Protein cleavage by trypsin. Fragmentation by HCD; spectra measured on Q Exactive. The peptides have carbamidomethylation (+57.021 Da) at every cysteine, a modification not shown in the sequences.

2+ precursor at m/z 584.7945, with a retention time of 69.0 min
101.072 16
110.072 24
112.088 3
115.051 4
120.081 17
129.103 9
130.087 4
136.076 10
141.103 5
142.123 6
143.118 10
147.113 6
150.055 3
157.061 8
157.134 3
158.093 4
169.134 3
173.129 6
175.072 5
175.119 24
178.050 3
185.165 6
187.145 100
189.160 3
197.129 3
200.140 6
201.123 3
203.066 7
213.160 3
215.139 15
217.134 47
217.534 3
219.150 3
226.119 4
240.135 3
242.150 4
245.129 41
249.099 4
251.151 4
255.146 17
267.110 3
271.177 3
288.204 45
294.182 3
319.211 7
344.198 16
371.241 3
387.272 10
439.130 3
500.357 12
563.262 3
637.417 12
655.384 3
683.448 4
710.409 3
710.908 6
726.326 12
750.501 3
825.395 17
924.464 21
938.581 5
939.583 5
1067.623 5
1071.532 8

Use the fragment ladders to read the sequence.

Precursor neutral mass is 1167.574 Da (m/z 584.7945, charge state 2+).

Stepping through the y ions from the C-terminus, beginning from water plus a proton (19.018):
y1 175.119: +156.101 = R
y2 288.204: +113.085 = L/I
y4 563.262: +275.058 = maybe C(+57.02) + D; order not shown
y5 726.326: +163.064 = Y
y6 825.395: +99.069 = V
y7 924.464: +99.069 = V
y8 1071.532: +147.068 = F
MH+ minus the last y ion: 97.05 = P

Take a proton (1.007) as the start and read the b series from the N-terminus:
b2 245.129: +244.122 = maybe F + P, or L/I + M; order not shown
b3 344.198: +99.069 = V

So far the sequence reads PFVVY{275.058}LR, with masses in place of the unread parts. Mass does not tell L from I, so L stands for either.

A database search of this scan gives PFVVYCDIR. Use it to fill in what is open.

- C(cam)D: calculated 275.058, observed 275.058
Whole peptide: calculated 1167.575 Da, measured 1167.574.

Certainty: very high, 99%
Peaks accounted for:
mz,ion
112.088,immonium R-NH3
120.081,immonium F
136.076,immonium Y
158.093,y1-NH3
175.119,y1
217.134,a2
245.129,b2
271.177,y2-NH3
288.204,y2
344.198,b3
439.130,YCD internal
563.262,y4
726.326,y5
825.395,y6
924.464,y7
1071.532,y8